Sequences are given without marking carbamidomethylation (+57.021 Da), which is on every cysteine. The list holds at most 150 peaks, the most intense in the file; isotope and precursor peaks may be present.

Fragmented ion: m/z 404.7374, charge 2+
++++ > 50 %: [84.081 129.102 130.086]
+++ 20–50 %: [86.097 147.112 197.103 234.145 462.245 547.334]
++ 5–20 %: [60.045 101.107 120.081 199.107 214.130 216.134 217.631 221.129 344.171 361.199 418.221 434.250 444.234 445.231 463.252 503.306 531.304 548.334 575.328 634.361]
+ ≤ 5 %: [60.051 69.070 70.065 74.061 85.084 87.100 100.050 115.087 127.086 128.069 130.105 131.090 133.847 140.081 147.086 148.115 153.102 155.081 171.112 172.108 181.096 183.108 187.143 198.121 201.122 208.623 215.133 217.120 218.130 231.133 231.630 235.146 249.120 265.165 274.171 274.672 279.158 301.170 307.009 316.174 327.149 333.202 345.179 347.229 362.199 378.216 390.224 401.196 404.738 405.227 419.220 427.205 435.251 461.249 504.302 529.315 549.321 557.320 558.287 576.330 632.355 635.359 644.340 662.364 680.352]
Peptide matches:
1) RAIYASK - 0.50
2) GRFTISK - 0.20
3) other - 0.30
Different peptides fit this precursor.
Precursor neutral mass: 807.460 Da
Peak assignments, assuming the first:
147.112: y1
234.145: y2
504.302: b4
575.328: b5
662.364: b6
129.102: y1-H2O
130.086: y1-NH3
216.134: y2-H2O
217.120: y2-NH3
634.361: y6-H2O
557.320: b5-H2O
279.158: b5-H2O^2+
644.340: b6-H2O
547.334: a5
404.738: prec^2+
60.045: immonium S
84.081: immonium K-NH3
86.097: immonium L/I
101.107: immonium K
85.084: immonium K-NH3 M+1
87.100: immonium L/I M+1
130.105: y1-H2O M+1
131.090: y1-NH3 M+1
148.115: y1 M+1
235.146: y2 M+1
548.334: a5 M+1
576.330: b5 M+1
635.359: y6-H2O M+1

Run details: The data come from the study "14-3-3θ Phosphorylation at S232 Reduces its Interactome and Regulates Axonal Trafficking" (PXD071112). The sample derives from Mus musculus. The sample: material: cerebral cortex; genotype: Cre control; sex: female; time: 3 months of age; extract: anti-14-3-3θ immunoprecipitation. The digesting enzyme was trypsin. Instrument: LTQ Orbitrap Velos, HCD.